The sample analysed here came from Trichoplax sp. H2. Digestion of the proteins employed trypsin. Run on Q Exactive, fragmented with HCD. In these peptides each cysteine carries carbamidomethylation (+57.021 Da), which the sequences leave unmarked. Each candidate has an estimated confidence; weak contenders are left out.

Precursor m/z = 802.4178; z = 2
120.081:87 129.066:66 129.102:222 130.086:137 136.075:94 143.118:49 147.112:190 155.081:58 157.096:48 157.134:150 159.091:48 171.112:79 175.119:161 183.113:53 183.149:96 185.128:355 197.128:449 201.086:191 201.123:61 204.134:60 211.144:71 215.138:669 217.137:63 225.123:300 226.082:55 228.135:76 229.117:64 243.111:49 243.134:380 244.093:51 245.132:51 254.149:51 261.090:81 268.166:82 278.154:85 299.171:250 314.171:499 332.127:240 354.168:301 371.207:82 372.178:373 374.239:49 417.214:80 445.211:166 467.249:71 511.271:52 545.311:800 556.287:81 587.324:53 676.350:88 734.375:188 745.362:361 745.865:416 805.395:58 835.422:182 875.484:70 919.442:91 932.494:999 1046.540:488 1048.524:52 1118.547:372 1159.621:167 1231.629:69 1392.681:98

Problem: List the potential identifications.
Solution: IAEMLNPTFNANLR 0.99

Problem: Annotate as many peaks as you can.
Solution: 120.081: imm F | 157.134: a2 | 175.119: y1 | 185.128: b2 | 299.171: int(ANL) | 314.171: b3 | 332.127: int(AEM) | 417.214: a4 | 445.211: b4 | 587.324: y5 | 932.494: y8 | 1046.540: y9 | 1159.621: y10
Likely interfering peptide: EIEIAQNEMPGLMK, 2+, precursor 801.89. Ions: 147.112: y1 | 243.134: b2 | 278.154: y2 | 372.178: b3 | 545.311: y5 | 676.350: y6 | 805.395: y7 | 919.442: y8